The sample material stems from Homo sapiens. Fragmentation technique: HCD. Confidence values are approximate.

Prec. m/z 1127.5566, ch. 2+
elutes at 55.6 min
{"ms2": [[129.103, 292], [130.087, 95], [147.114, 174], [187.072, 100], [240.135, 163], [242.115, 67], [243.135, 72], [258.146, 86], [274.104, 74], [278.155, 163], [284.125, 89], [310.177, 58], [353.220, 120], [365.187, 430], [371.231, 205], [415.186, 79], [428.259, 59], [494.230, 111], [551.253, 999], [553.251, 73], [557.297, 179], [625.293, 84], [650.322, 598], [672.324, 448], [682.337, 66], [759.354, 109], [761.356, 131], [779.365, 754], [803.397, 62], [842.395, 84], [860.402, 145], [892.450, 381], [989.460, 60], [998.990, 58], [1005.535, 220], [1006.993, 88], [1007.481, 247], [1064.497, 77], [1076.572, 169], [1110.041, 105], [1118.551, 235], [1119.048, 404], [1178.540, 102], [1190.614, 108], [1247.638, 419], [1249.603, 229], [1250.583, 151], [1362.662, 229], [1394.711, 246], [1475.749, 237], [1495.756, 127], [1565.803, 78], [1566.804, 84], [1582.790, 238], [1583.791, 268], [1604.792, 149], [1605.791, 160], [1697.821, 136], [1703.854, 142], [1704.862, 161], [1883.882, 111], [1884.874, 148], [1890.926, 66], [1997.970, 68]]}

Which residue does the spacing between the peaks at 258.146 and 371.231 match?
Delta = 113.085; match: leucine or isoleucine (L/I) (residue mass 113.084).

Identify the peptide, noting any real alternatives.
  KELGEDSTFGNALIEVGESMK - high

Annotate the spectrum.
129.103	y1-H2O
130.087	y1-NH3
147.114	y1
187.072	int(GE)
240.135	b2-H2O
243.135	int(EL)
258.146	b2
274.104	int(GES)
278.155	y2
353.220	b3-H2O
365.187	y3
371.231	b3
415.186	int(LGED)
494.230	y4
551.253	y5
557.297	b5
625.293	b12 2+
650.322	y6
672.324	b6
759.354	b7
761.356	y7-H2O
779.365	y7
842.395	b8-H2O
860.402	b8
892.450	y8
989.460	b9-H2O
998.990	y19 2+
1005.535	y9
1007.481	b9
1064.497	b10
1076.572	y10
1118.551	precursor-H2O 2+
1119.048	precursor-NH3 2+
1178.540	b11
1190.614	y11
1247.638	y12
1362.662	b13
1394.711	y13
1475.749	b14
1495.756	y14
1582.790	y15
1583.791	y15 13C
1604.792	b15
1605.791	b15 13C
1697.821	y16
1703.854	b16
1704.862	b16 13C
1883.882	y18
1884.874	y18 13C